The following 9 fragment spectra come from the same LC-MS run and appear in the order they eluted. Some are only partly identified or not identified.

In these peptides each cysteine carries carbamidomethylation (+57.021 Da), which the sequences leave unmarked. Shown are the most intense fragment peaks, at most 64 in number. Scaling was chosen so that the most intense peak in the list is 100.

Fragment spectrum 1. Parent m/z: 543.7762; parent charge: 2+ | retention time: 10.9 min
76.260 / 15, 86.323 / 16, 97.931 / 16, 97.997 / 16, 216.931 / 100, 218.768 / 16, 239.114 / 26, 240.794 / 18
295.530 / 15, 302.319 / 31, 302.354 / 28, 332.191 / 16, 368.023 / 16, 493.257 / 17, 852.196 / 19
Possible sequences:
* THLHEHGQK, likely
Peak labels: {"b2": 239.114, "y3": 332.191, "y8^2": 493.257}

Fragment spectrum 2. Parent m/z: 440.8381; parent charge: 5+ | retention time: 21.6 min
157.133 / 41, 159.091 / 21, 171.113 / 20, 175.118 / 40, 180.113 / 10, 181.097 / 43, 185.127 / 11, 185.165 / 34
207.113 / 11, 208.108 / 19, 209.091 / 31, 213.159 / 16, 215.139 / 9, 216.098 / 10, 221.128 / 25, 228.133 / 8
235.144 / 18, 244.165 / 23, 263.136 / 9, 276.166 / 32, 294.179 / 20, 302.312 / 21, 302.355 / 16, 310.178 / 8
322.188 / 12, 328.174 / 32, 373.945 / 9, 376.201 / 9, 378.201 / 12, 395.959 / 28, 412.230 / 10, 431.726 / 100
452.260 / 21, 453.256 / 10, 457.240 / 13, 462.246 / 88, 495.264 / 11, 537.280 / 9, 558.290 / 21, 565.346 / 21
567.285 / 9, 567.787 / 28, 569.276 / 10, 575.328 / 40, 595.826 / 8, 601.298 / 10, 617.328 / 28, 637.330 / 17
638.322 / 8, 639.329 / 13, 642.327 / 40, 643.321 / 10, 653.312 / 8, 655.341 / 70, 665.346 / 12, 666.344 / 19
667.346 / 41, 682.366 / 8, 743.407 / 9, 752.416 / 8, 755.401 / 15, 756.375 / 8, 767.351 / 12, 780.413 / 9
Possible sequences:
* KEVEVHEHVNKQPAIWTR, very likely
Peak labels: {"W immonium": 159.091, "y1": 175.118, "y2": 276.166, "y3": 462.246, "y4": 575.328, "b10^2": 601.298, "b16^3": 642.327, "b11^2": 665.346, "y6": 743.407}

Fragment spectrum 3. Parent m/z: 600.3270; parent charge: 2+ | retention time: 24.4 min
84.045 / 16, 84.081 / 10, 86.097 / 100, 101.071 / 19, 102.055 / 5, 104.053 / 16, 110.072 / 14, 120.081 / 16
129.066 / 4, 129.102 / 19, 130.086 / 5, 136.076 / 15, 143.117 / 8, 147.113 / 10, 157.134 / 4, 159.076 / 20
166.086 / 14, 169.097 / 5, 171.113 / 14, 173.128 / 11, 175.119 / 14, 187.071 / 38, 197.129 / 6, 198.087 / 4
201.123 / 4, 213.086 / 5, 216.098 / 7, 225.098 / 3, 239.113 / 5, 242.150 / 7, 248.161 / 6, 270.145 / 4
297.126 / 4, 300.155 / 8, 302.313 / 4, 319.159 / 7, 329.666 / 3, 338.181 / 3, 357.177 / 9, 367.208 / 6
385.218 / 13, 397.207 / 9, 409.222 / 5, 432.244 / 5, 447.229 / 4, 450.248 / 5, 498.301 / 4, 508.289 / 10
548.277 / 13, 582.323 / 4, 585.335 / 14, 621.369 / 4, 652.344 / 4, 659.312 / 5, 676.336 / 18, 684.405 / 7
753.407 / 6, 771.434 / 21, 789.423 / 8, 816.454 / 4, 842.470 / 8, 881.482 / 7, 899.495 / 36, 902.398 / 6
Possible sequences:
* DALGASVSLHTK isolated at M+1, very likely
Peak labels: {"K-17 immonium": 84.081, "L/I immonium": 86.097, "GA-28 internal": 101.071, "H immonium": 110.072, "GA internal": 129.066, "y1-18": 129.102, "y1-17": 130.086, "LG-28 internal": 143.117, "y1": 147.113, "a2": 159.076, "LG internal": 171.113, "SL-28 internal": 173.128, "b2": 187.071, "GAS-18 internal": 198.087, "SL internal": 201.123, "GAS internal": 216.098, "HT internal": 239.113, "ALG internal": 242.150, "y2": 248.161, "b3": 300.155, "SLH internal": 338.181, "b4": 357.177, "y3-18": 367.208, "y3": 385.218, "y9^2": 450.248, "y4": 498.301, "y5": 585.335, "y6": 684.405, "y7": 771.434, "y8": 842.470, "y9-18": 881.482, "y9": 899.495}

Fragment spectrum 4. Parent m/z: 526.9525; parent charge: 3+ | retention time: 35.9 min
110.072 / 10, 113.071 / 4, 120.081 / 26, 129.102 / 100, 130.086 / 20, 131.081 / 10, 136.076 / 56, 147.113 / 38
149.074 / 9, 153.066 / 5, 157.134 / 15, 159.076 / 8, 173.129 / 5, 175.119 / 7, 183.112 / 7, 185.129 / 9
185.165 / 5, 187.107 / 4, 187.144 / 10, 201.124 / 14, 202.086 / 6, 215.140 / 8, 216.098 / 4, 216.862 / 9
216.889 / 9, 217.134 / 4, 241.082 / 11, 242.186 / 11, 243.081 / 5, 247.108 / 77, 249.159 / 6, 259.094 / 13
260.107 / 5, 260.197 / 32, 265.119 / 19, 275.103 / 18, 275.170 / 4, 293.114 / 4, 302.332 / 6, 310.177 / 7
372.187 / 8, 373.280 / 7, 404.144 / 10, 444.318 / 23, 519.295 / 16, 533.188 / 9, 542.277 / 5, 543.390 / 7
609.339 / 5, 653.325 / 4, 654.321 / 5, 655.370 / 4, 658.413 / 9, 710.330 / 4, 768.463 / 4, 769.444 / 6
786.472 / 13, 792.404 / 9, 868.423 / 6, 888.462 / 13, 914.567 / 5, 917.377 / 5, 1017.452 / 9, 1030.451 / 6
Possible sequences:
* EYEELKQDVAILK isolated at M+1, very likely
Peak labels: {"y1-18": 129.102, "y1-17": 130.086, "Y immonium": 136.076, "y1": 147.113, "y3^2": 187.144, "y2-18": 242.186, "y2": 260.197, "a2": 265.119, "b2-18": 275.103, "b2": 293.114, "KQD internal": 372.187, "y3": 373.280, "b3-18": 404.144, "y4": 444.318, "b4-18": 533.188, "y5": 543.390, "y6": 658.413, "y7-18": 768.463, "y7-17": 769.444, "y7": 786.472, "y8": 914.567, "b8-18": 1017.452}

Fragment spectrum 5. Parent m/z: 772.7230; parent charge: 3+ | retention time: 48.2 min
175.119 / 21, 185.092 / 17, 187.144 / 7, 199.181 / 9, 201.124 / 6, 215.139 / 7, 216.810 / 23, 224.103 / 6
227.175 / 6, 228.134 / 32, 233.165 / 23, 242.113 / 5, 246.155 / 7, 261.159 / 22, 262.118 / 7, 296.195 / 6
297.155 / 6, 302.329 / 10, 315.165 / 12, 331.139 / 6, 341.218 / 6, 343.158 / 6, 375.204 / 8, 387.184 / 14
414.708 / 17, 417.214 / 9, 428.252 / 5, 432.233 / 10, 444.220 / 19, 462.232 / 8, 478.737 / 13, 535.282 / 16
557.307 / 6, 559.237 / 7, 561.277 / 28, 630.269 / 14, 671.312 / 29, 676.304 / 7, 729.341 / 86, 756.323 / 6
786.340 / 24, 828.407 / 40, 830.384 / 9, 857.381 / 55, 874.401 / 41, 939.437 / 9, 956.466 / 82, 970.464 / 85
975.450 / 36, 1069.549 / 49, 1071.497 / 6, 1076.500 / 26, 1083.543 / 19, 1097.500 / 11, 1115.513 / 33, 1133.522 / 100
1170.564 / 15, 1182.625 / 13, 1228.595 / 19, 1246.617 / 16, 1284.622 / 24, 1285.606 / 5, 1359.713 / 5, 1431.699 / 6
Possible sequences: no reliable match
Seems to contain ions of: IFNSLLADGYFER, 2+, precursor 772.89. Ions: y1 175.119, b2 261.159, b3 375.204, b4 462.232, y5 671.312, y6 786.340, y7 857.381, y8 970.464, y9 1083.543, y11 1284.622, y12 1431.699

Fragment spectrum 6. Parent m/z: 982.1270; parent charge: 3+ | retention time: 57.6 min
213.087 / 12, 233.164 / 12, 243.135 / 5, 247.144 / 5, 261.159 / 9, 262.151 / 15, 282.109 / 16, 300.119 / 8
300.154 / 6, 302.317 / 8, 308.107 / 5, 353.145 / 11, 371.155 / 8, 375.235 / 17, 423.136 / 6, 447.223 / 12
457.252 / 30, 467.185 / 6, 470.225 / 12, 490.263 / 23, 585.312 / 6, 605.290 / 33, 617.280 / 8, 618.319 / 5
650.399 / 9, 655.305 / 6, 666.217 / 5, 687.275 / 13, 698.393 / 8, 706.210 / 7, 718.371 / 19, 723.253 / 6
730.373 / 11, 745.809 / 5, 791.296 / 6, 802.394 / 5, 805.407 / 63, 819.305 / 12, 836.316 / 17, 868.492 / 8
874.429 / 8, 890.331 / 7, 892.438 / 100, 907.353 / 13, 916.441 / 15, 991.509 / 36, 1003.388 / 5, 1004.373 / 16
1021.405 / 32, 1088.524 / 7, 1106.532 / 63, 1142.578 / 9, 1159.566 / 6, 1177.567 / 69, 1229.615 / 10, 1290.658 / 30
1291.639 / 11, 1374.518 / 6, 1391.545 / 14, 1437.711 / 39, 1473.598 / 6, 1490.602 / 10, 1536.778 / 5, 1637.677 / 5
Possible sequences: unidentified

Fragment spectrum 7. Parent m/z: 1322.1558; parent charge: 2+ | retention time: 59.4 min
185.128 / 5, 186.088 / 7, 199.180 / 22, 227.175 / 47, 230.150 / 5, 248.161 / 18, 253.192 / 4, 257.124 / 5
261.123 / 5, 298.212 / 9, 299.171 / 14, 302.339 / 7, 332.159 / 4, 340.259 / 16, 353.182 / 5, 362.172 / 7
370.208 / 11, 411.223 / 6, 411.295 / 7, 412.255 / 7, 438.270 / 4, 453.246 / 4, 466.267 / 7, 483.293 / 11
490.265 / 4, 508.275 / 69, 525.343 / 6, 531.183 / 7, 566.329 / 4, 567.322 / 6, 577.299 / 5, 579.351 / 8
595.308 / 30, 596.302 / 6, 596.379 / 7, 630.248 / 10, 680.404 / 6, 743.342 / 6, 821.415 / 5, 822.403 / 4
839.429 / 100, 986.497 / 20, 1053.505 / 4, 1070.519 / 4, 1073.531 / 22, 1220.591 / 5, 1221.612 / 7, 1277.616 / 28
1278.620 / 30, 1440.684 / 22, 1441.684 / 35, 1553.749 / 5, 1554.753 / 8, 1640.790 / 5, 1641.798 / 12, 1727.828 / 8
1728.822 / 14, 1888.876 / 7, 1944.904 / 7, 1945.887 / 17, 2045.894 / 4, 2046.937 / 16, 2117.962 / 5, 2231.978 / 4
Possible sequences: no reliable match

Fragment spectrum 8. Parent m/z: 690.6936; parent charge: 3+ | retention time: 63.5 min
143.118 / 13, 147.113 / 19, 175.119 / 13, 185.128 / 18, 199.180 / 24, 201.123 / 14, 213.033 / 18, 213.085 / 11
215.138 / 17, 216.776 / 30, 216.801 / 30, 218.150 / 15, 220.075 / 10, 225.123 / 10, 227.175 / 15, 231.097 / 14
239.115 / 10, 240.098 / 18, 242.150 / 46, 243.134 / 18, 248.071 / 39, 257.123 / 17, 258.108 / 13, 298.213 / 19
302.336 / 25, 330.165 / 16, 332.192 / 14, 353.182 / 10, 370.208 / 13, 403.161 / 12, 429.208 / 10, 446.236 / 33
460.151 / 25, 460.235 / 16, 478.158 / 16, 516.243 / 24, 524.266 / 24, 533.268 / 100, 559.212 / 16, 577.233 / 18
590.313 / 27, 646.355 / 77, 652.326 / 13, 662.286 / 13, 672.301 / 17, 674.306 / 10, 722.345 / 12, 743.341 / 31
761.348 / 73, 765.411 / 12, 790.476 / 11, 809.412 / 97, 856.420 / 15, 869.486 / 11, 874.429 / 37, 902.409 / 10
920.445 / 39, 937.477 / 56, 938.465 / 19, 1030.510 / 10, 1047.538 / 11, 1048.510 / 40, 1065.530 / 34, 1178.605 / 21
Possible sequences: unassigned

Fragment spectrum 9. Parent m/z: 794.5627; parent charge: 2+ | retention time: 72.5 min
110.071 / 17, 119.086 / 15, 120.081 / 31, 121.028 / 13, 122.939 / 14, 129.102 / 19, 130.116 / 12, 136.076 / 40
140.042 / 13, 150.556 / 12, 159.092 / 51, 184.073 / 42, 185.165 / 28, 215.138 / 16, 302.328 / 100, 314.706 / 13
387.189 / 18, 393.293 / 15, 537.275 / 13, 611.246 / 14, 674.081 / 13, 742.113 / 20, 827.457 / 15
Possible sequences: unknown

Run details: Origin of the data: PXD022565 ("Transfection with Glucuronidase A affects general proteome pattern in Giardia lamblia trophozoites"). The biological material was derived from Giardia duodenalis assemblage B. Conditions of this sample: strain: WBC6; material: trophozoites; genotype: wild type (untransfected); medium: modified TYI-S-33. Digested with trypsin. Fragment spectra were generated by HCD and measured on Q Exactive HF.